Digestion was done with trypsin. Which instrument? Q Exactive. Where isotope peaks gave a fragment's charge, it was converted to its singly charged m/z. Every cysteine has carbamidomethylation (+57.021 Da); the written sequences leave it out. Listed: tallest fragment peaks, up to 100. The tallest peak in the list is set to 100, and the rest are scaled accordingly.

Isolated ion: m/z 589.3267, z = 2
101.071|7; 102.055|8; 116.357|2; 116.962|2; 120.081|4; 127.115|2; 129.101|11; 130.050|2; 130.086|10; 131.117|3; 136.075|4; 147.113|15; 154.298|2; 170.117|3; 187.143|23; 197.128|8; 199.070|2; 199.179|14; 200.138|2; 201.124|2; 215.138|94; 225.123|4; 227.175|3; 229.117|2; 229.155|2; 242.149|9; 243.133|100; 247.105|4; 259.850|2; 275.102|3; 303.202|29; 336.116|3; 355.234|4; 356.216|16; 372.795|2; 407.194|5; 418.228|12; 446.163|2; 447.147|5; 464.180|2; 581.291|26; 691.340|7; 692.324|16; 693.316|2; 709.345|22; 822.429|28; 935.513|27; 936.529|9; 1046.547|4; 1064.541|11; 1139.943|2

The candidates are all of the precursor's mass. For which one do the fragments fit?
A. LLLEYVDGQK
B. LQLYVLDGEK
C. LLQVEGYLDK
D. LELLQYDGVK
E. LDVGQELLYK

Candidate D.

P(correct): 99%
Marked peaks: 147.113 -> y1, 303.202 -> y3, 418.228 -> y4, 581.291 -> y5, 709.345 -> y6, 822.429 -> y7, 935.513 -> y8, 1064.541 -> y9, 243.133 -> b2, 356.216 -> b3, 129.101 -> y1-H2O, 130.086 -> y1-NH3, 229.155 -> y2-NH3, 691.340 -> y6-H2O, 692.324 -> y6-NH3, 1046.547 -> y9-H2O, 225.123 -> b2-H2O, 215.138 -> a2, 199.179 -> internal LL-CO, 227.175 -> internal LL, 242.149 -> internal LQ, 336.116 -> internal YDG, 355.234 -> internal LLQ, 101.071 -> Imm-Q, 102.055 -> Imm-E, 136.075 -> Imm-Y